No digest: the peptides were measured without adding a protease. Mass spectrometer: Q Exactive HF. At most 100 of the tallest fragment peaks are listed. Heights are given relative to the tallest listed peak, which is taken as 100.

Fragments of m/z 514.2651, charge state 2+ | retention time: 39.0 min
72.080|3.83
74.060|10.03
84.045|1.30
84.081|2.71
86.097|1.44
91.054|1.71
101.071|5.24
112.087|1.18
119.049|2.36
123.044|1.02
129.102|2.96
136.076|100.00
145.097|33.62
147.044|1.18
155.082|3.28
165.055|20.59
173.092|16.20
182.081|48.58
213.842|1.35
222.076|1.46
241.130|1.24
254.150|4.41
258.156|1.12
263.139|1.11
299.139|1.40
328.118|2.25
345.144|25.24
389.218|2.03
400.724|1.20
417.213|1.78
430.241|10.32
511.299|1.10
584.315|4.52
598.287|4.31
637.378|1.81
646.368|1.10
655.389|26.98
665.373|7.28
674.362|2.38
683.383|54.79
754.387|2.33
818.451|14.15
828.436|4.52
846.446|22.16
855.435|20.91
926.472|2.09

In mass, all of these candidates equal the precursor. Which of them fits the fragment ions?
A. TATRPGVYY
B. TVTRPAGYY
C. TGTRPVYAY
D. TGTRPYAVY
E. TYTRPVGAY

A, peptide TATRPGVYY. Matched b and y ions stand at 11 for A, 5 for B, 3 for C, 3 for D and 3 for E.

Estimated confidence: 0.99
Peak labels:
Imm-Y: 136.08
b7: 683.38
y1: 182.08
a2: 145.10
a7: 655.39
y2: 345.14
b8: 846.45
y7: 855.44
b2: 173.09
a8: 818.45
b4: 430.24
a1: 74.06
b7-H2O: 665.37
b6: 584.32
b8-H2O: 828.44
internal PGV: 254.15
y5: 598.29
Imm-V: 72.08
b2-H2O: 155.08
y6: 754.39
y8: 926.47
internal PGVY: 417.21
Imm-R-NH3: 112.09
internal TR: 258.16
internal VY: 263.14